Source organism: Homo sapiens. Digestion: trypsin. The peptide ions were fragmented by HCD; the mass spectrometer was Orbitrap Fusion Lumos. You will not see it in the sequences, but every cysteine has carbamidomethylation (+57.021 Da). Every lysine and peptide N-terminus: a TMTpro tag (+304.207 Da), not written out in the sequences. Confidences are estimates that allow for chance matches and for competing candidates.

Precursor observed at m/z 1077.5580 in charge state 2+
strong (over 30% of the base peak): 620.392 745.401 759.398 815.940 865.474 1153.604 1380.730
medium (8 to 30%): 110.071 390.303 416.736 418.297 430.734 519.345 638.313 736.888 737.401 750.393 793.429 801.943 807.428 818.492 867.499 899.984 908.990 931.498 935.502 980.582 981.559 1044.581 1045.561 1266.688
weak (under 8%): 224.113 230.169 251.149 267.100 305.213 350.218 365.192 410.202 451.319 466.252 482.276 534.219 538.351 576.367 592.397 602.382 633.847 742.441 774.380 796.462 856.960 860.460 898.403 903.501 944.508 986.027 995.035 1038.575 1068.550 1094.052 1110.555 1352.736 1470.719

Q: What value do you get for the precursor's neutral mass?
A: Computed: 2153.101 Da. Method: (m/z − 1.00728) × 2.

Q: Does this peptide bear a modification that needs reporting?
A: Yes, the peptide has oxidation on M17.

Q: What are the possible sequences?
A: LTTPTYGDLNHLVSATM[Oxidation]
How sure: near certain, 99%
Runners-up: n/a

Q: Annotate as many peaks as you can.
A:
Imm-H 110.071
internal-HL 251.149
y(2) 267.100
intact tag 305.213
internal-HLV 350.218
internal-LNH 365.192
a(1) 390.303
b(1) 418.297
b(2) 519.345
internal-PTYGD 534.219
a(3) 592.397
b(3)-H2O 602.382
b(3) 620.392
b(11)-H2O²⁺ 750.393
b(11)²⁺ 759.398
y(7) 774.380
b(12)-NH3²⁺ 807.428
b(12)²⁺ 815.940
b(5) 818.492
b(13)-NH3²⁺ 856.960
b(13)²⁺ 865.474
b(14)-H2O²⁺ 899.984
b(14)²⁺ 908.990
b(15)-H2O²⁺ 935.502
b(15)²⁺ 944.508
b(6) 981.559
b(16)-H2O²⁺ 986.027
b(16)²⁺ 995.035
b(7) 1038.575
prec-CH4SO²⁺ 1045.561
prec-H2O²⁺ 1068.550
b(8) 1153.604
b(9) 1266.688
a(10) 1352.736
b(10) 1380.730
y(14)-CH4SO 1470.719

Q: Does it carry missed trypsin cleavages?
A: Count: 0.

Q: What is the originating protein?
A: Tubulin beta-4A chain (TUBB4A, P04350), residues 217 to 233 (other genes whose proteins hold it: 5).